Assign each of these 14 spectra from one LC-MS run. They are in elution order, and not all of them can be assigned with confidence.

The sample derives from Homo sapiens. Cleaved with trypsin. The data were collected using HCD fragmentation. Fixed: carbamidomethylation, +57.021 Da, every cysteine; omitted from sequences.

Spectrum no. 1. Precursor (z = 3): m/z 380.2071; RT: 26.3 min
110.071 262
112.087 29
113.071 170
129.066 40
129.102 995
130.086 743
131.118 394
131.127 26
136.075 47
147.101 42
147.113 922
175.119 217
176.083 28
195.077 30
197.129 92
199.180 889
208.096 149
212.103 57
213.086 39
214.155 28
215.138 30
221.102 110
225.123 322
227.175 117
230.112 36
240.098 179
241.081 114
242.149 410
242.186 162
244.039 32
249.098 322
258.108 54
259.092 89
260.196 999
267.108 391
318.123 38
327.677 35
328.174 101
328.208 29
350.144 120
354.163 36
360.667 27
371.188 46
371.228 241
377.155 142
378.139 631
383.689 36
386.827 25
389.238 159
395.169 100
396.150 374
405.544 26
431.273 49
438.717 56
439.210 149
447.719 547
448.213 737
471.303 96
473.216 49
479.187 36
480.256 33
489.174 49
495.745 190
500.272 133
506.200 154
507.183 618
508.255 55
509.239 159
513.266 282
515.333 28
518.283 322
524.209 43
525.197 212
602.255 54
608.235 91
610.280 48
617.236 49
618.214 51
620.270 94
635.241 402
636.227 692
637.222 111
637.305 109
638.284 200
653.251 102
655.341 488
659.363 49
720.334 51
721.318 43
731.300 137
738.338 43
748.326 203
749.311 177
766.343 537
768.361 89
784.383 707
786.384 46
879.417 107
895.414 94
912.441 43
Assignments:
110.071: imm(H)
129.102: y1-H2O
130.086: y1-NH3
147.113: y1
199.180: a2
227.175: b2
242.186: y2-H2O
260.196: y2
328.174: y5²⁺
371.228: y3-H2O
377.155: internal-QEH-H2O
378.139: internal-EHE-H2O
383.689: y6-H2O²⁺
389.238: y3
395.169: internal-QEH
396.150: internal-EHE
447.719: y7-H2O²⁺
448.213: y7-NH3²⁺
500.272: y4-H2O
513.266: y8²⁺
518.283: y4
524.209: internal-QEHE
655.341: y5
784.383: y6
879.417: b7
895.414: y7-NH3
912.441: y7
Best candidate: ILQEHEQ[Deamidated]IK, 99%
Chemical formula: C50H83N13O17
Precursor error: -3.1 ppm
Observed mass: 1137.599 Da

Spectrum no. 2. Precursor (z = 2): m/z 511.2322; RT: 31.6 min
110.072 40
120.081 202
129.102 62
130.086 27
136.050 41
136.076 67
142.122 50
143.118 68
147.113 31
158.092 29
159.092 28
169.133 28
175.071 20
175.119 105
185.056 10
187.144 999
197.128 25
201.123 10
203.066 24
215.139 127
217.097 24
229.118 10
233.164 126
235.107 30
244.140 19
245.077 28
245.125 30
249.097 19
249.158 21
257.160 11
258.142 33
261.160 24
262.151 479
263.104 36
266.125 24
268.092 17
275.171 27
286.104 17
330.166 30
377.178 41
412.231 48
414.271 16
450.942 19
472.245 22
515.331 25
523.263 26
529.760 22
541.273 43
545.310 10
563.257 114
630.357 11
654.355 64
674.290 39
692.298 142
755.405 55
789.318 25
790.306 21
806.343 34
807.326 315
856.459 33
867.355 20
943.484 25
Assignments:
158.092: y1-NH3
159.092: imm(W)
175.071: internal-DS-CO
175.119: y1
185.056: internal-DS-H2O
187.144: a2
197.128: b2-H2O
201.123: internal-LN[Deamidated]-CO
203.066: internal-DS
215.139: b2
229.118: internal-LN[Deamidated]
244.140: y2-H2O
245.077: internal-N[Deamidated]E
245.125: y2-NH3
262.151: y2
330.166: b3
377.178: y3
563.257: y4
674.290: y5-H2O
692.298: y5
789.318: y6-H2O
790.306: y6-NH3
807.326: y6
Best candidate: TLN[Deamidated]EWDSR, 99%
Chemical formula: C43H64N12O17
Precursor error: -1.4 ppm
Observed mass: 1020.450 Da

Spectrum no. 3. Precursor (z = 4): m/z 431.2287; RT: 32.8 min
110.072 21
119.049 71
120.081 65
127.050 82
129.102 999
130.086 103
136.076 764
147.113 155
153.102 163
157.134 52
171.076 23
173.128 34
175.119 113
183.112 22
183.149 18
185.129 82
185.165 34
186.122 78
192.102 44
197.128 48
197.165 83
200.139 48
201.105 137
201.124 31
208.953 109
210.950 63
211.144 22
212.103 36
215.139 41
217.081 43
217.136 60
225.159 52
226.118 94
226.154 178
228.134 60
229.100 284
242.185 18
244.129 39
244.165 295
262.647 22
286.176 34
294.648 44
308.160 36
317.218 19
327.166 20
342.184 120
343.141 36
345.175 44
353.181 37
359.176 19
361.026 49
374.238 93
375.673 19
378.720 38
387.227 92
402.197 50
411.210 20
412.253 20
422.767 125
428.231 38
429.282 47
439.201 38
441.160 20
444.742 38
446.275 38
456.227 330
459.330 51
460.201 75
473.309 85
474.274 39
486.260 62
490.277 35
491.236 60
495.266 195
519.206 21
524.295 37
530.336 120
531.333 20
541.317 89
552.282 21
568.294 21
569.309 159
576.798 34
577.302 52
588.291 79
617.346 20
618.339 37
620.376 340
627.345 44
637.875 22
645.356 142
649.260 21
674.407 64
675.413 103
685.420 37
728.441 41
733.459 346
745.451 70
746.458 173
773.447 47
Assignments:
129.102: y1-H2O
130.086: y1-NH3
136.076: imm(Y)
147.113: y1
201.105: a2
226.154: y2-H2O
229.100: b2
244.165: y2
327.166: internal-TDK-H2O
342.184: b3
345.175: internal-TDK
359.176: internal-MIN
387.227: y7²⁺
402.197: internal-KDTG
412.253: y4-NH3
428.231: a4
429.282: y4
439.201: b4-NH3
444.742: y8²⁺
456.227: b4
460.201: internal-TDKD
486.260: y9-H2O²⁺
495.266: y9²⁺
541.317: a5
552.282: b5-NH3
569.309: b5
576.798: y10²⁺
577.302: y10²⁺ iso1
627.345: y6-H2O
645.356: y6
773.447: y7
Best candidate: PMINLYTDKDTGKPK via the M+1 peak, 90%
Chemical formula: C76H125N19O24S
Observed mass: 1720.886 Da (M+1 peak)

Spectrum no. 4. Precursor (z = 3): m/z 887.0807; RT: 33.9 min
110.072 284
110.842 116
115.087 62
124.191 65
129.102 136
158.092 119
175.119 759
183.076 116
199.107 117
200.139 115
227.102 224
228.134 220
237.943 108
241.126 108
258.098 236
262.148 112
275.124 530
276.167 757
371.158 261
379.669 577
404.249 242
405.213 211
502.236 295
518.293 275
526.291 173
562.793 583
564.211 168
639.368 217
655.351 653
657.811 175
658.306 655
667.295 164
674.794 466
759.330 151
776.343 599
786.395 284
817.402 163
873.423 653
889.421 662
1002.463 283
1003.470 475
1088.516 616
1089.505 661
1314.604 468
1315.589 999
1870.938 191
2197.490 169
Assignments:
110.072: imm(H)
158.092: y1-NH3
175.119: y1
199.107: internal-PE-CO
200.139: internal-IN-CO
227.102: internal-PE
228.134: internal-IN
275.124: b2
276.167: y2
371.158: b3-H2O
379.669: b7-H2O²⁺
405.213: y3
502.236: b9²⁺
518.293: y4
655.351: y5
658.306: y11²⁺
776.343: b7
786.395: y6
873.423: y7
889.421: b8
1002.463: y8
1003.470: b9
1089.505: y9
1315.589: y11
Best candidate: HHNQSTAINLNNPESQ[Deamidated]SMHLETR, 60%; or HHNQSTAINLNN[Deamidated]PESQSMHLETR, 25%; or HHNQSTAINLN[Deamidated]NPESQSMHLETR, 15%
Observed mass: 2658.220 Da

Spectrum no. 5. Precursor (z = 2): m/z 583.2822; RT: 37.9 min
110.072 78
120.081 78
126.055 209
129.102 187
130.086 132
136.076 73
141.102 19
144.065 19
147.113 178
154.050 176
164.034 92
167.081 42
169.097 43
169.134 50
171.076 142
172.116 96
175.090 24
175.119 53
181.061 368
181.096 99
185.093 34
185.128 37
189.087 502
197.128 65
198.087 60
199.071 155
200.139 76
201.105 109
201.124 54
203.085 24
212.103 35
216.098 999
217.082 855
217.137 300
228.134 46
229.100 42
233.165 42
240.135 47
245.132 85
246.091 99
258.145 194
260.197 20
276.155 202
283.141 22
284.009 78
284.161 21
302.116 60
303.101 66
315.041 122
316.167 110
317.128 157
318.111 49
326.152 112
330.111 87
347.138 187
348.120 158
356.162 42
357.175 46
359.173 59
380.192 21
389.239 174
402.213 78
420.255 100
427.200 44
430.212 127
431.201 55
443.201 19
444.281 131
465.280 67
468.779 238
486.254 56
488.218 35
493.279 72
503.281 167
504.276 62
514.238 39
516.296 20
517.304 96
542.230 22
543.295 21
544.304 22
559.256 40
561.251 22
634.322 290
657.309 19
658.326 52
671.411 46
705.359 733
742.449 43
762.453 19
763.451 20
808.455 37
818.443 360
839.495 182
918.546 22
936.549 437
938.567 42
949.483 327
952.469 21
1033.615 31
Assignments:
129.102: y1-H2O
130.086: y1-NH3
147.113: y1
189.087: a2
199.071: b2-H2O
217.082: b2
258.145: y2-H2O
276.155: y2
316.167: internal-MLA
317.128: internal-AMN
330.111: b3-H2O
348.120: b3
357.175: internal-NIE
359.173: internal-MNI
389.239: y3
430.212: internal-LAMN
486.254: y4-NH3
488.218: internal-MNIE
503.281: y4
634.322: y5
705.359: y6
818.443: y7
949.483: y8
Best candidate: SQ[Deamidated]MLAMNIEK, 98%
Chemical formula: C48H84N12O17S2
Precursor error: -1.7 ppm
Observed mass: 1164.550 Da

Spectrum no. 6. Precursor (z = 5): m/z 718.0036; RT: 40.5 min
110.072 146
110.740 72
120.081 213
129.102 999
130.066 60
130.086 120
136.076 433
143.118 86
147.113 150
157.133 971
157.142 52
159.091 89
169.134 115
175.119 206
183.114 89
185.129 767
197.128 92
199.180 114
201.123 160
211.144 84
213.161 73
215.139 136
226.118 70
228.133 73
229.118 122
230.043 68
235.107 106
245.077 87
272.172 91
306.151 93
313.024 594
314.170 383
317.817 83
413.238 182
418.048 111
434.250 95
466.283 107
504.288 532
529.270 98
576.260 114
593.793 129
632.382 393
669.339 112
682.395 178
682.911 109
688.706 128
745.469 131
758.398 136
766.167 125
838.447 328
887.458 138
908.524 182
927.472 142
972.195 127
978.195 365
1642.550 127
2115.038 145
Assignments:
110.072: imm(H)
129.102: y1-H2O
130.086: y1-NH3
136.076: imm(Y)
147.113: y1
157.133: a2
183.114: internal-VT-H2O
185.129: b2
201.123: internal-VT
213.161: internal-VI
229.118: internal-EV
235.107: internal-AY
314.170: b3
413.238: b4
434.250: internal-KPAH
504.288: y4
632.382: y5
682.395: y12²⁺
745.469: y6
838.447: y21³⁺
908.524: y7
Best candidate: ALEVIKPAHILQEKEEQHQLAVTAYLKNSRK via the M+1 peak, 90%
Chemical formula: C160H266N46O47
Observed mass: 3584.982 Da (M+1 peak)

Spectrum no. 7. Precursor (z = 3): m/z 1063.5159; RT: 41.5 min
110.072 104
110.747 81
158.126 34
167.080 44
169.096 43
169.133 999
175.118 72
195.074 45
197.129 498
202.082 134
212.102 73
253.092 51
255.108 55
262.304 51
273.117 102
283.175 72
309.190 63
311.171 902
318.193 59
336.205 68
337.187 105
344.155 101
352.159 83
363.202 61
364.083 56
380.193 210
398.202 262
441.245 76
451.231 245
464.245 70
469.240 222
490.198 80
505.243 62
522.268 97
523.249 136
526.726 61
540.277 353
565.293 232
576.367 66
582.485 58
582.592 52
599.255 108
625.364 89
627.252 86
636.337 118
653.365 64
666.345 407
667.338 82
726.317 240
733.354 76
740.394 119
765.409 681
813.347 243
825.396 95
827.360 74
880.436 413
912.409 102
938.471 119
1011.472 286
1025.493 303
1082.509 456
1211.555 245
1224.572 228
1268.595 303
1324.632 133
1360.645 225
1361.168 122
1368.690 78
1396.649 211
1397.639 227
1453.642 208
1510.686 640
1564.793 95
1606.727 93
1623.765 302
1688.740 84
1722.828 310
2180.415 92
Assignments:
110.072: imm(H)
169.133: a2
175.118: y1
197.129: b2
202.082: internal-NS
212.102: internal-PN
253.092: internal-DH
255.108: internal-NSA-H2O
273.117: internal-NSA
283.175: a3
311.171: b3
336.205: internal-HVV
344.155: internal-NSAA
352.159: internal-DHV
363.202: y3
380.193: b4-H2O
398.202: b4
441.245: a5
451.231: b5-H2O
464.245: y4
469.240: b5
522.268: b6-H2O
523.249: b6-NH3
540.277: b6
565.293: y5
625.364: a7
627.252: internal-PNYDH
636.337: b7-NH3
653.365: b7
666.345: y6
726.317: internal-PNYDHV
733.354: b14²⁺
740.394: b8
765.409: y7
880.436: y8
1011.472: y9
1082.509: y10
1211.555: y11
1224.572: y23²⁺
1324.632: y25²⁺
1396.649: y13
1453.642: y14
1510.686: y15
1564.793: b15
1606.727: y16-NH3
1623.765: y16
1722.828: y17
Best candidate: PVNSAALSPNYDHVVLGGGQEAMDVTTTSTR via the M+1 peak, 90%
Chemical formula: C134H215N39O49S
Observed mass: 3187.526 Da (M+1 peak)

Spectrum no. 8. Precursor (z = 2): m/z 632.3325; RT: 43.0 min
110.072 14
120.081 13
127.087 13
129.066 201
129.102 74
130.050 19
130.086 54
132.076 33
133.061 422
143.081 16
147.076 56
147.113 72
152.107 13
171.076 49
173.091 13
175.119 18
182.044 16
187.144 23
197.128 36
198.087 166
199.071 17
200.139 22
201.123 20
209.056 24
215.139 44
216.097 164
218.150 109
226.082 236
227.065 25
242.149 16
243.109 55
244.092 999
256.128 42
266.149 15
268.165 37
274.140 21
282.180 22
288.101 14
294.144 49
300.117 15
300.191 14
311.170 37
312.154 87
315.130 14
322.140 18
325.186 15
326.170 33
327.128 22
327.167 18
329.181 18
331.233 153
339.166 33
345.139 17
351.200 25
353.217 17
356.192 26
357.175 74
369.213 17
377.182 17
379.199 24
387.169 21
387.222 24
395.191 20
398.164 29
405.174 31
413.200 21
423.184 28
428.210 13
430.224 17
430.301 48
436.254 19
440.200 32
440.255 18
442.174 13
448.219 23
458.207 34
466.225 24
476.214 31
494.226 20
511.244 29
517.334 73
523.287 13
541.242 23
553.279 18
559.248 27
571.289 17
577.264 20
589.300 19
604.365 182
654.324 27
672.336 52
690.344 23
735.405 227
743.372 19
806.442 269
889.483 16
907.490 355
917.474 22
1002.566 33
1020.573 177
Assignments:
129.102: y1-H2O
130.086: y1-NH3
147.113: y1
173.091: internal-TA
187.144: internal-LT-CO
197.128: internal-LT-H2O
200.139: y2-H2O
201.123: y2-NH3
215.139: internal-LT
216.097: a2
218.150: y2
226.082: b2-H2O
227.065: b2-NH3
242.149: internal-QL
244.092: b2
256.128: internal-SSV-H2O
274.140: internal-SSV
282.180: internal-SVL-H2O
300.191: internal-SVL
329.181: a3
331.233: y3
339.166: b3-H2O
357.175: b3
387.222: internal-SSVL
430.301: y4
517.334: y5
604.365: y6
735.405: y7
806.442: y8
889.483: y9-H2O
907.490: y9
1002.566: y10-H2O
1020.573: y10
Best candidate: N[Deamidated]QLTAMSSVLAK, 70%; or NQ[Deamidated]LTAMSSVLAK, 30%
Observed mass: 1262.650 Da

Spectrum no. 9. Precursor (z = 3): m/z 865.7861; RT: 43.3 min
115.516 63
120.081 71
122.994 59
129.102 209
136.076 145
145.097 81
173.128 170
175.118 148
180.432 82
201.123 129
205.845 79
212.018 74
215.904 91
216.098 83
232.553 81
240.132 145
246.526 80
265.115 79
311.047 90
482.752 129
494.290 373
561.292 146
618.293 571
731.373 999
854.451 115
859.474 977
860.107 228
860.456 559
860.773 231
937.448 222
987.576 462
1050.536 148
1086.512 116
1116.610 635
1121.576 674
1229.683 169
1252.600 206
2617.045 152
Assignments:
120.081: imm(F)
173.128: a2
175.118: y1
201.123: b2
216.098: internal-SQ
494.290: y8²⁺
561.292: b10²⁺
618.293: y5
731.373: y6
859.474: y7
860.107: precursor-NH3³⁺
937.448: b8
987.576: y8
1050.536: b9
1116.610: y9
1121.576: b10
1229.683: y10
1252.600: b11
Best candidate: SLSFRSQMLAMNIEKKLNQNSR, 99%
Chemical formula: C109H187N35O34S2
Precursor error: -2.2 ppm
Observed mass: 2594.336 Da

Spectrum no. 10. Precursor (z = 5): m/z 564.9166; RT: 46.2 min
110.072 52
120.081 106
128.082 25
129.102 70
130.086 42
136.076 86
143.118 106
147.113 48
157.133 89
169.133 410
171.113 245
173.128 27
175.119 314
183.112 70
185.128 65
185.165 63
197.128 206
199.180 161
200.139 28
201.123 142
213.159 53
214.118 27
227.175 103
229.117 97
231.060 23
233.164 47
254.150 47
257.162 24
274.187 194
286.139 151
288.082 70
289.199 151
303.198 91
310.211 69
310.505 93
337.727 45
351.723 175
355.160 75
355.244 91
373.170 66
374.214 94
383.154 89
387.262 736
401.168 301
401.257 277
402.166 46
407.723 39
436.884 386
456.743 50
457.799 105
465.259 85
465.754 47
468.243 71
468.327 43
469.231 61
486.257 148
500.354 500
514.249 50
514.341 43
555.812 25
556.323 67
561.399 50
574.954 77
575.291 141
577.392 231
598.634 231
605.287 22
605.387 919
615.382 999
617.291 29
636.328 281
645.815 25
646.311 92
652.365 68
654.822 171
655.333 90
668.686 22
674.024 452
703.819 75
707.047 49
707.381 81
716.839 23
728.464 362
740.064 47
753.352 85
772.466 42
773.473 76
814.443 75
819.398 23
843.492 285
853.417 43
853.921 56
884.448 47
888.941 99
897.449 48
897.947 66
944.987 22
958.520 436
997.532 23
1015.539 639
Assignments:
110.072: imm(H)
136.076: imm(Y)
175.119: y1
303.198: b5²⁺
310.211: internal-PVI
310.505: y8³⁺
351.723: b6²⁺
355.244: b3
374.214: y4
401.257: b7²⁺
436.884: y11³⁺
456.743: y8-NH3²⁺
457.799: b8²⁺
465.259: y8²⁺
468.327: b4
514.341: b9²⁺
574.954: y15³⁺
575.291: y15³⁺ iso1
577.392: a5
598.634: y16³⁺
605.387: b5
636.328: y17³⁺
645.815: y11-H2O²⁺
646.311: y11-NH3²⁺
654.822: y11²⁺
674.024: y18³⁺
703.819: y12-NH3²⁺
707.047: y19³⁺
707.381: y19³⁺ iso1
753.352: y13-NH3²⁺
853.417: y15-NH3²⁺
853.921: y15-NH3²⁺ iso1
888.941: y16-NH3²⁺
897.449: y16²⁺
897.947: y16²⁺ iso1
944.987: y17-H2O²⁺
Best candidate: VVRLHPVILASIVDSYERRNEGAAR, 99%
Chemical formula: C123H206N40O36
Precursor error: -1.8 ppm
Observed mass: 2819.547 Da

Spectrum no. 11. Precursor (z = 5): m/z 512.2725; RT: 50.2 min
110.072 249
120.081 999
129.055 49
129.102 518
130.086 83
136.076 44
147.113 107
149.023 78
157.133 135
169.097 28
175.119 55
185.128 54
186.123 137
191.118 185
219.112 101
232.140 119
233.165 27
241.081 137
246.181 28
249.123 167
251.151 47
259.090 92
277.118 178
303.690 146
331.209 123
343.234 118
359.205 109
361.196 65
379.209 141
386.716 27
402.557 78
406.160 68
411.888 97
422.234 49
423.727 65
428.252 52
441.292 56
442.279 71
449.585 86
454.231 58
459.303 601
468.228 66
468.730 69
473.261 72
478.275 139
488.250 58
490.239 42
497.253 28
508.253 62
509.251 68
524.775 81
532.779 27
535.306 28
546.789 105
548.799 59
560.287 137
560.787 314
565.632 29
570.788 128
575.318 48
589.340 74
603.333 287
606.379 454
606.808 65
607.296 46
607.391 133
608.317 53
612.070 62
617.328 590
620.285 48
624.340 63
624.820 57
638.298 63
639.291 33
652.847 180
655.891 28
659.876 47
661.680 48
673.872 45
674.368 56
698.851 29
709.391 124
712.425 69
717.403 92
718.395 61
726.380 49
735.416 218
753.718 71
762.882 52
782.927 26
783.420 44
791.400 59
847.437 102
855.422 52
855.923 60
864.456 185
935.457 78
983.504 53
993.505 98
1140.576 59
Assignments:
110.072: imm(H)
120.081: imm(F)
129.102: y1-H2O
130.086: y1-NH3
147.113: y1
157.133: internal-LA-CO
185.128: internal-LA
186.123: internal-GK
191.118: internal-AF-CO
219.112: internal-AF
241.081: internal-EE-H2O
246.181: y2
249.123: internal-FE-CO
251.151: internal-HL
259.090: internal-EE
277.118: internal-FE
303.690: y5²⁺
359.205: y6-H2O²⁺
361.196: internal-FGR
406.160: internal-FEE
411.888: b10³⁺
423.727: y7-H2O²⁺
441.292: y4-H2O
442.279: y4-NH3
449.585: b11³⁺
459.303: y4
473.261: b12³⁺
488.250: y8-H2O²⁺
490.239: internal-EFGR
497.253: y8²⁺
548.799: b9²⁺
570.788: y9²⁺
575.318: b5
589.340: y5-NH3
606.379: y5
608.317: b15³⁺
617.328: b10²⁺
661.680: y16³⁺
673.872: b11²⁺
674.368: b11²⁺ iso1
709.391: b12²⁺
717.403: y6-H2O
718.395: y6-NH3
735.416: y6
753.718: y18³⁺
782.927: b13²⁺
847.437: b14²⁺
864.456: y7
983.504: y16-NH3²⁺
993.505: y8
1140.576: y9
Best candidate: IGKFEARFFHLAFEEEFGRVK, 99%
Chemical formula: C122H177N31O30
Precursor error: -0.6 ppm
Observed mass: 2556.326 Da

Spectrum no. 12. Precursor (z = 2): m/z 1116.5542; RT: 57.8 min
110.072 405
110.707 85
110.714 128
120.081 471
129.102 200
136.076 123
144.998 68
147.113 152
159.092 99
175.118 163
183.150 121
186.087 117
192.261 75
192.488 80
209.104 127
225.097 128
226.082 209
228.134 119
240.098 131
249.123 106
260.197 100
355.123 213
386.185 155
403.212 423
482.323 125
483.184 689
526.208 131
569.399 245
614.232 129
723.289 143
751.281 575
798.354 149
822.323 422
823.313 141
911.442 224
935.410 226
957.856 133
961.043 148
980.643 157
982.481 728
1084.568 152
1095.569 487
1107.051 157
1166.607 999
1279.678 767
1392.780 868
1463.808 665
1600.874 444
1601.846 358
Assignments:
110.072: imm(H)
136.076: imm(Y)
175.118: y1
209.104: internal-HA
225.097: b2-H2O
226.082: b2-NH3
355.123: b3-NH3
386.185: y3-NH3
403.212: y3
483.184: b4-H2O
614.232: b5-H2O
751.281: b6-H2O
798.354: y6
822.323: b7-H2O
823.313: b7-NH3
911.442: y7
935.410: b8-H2O
982.481: y8
1095.569: y9
1166.607: y10
1279.678: y11
1392.780: y12
1463.808: y13
1600.874: y14
Best candidate: QNEQ[Deamidated]MHALLAIALTMYPMR, 50%; or Q[Deamidated]NEQMHALLAIALTMYPMR, 30%; or QN[Deamidated]EQMHALLAIALTMYPMR, 15%
Observed mass: 2231.094 Da

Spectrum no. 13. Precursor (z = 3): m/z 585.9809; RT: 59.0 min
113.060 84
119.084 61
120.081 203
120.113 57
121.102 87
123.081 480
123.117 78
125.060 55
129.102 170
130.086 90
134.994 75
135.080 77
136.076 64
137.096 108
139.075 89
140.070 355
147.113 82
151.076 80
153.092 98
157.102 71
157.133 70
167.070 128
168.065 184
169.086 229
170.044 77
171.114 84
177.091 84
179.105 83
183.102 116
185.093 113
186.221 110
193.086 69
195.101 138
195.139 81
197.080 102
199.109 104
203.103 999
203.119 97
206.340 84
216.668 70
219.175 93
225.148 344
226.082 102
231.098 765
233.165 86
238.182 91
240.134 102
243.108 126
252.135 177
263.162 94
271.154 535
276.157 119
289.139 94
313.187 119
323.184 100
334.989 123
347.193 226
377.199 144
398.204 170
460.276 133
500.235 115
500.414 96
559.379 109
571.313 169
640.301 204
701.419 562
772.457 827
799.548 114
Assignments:
129.102: y1-H2O
130.086: y1-NH3
147.113: y1
203.103: a2
231.098: b2
276.157: y2
313.187: internal-ALQ
347.193: y3
398.204: internal-PTAQ
460.276: y4
500.235: b5
571.313: y5-NH3
640.301: internal-PTAQQN
701.419: y6
772.457: y7
Best candidate: TEPTAQQNLALQLAEK via the M+1 peak, 90%
Chemical formula: C75H127N21O27
Observed mass: 1754.921 Da (M+1 peak)

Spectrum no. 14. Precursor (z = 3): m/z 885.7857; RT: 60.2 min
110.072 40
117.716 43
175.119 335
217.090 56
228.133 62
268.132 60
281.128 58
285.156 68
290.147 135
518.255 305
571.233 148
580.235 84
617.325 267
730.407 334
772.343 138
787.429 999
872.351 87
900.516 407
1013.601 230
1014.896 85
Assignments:
110.072: imm(H)
175.119: y1
228.133: internal-VQ
285.156: internal-VQG
290.147: y2
518.255: y4
571.233: b10-H2O²⁺
580.235: b10²⁺
617.325: y5
730.407: y6
787.429: y7
872.351: b7
900.516: y8
1013.601: y9
Best candidate: HYQEEGQGTEVVQGVLLGLVVEDR via the M+1 peak, 90%
Chemical formula: C115H184N32O40
Observed mass: 2654.335 Da (M+1 peak)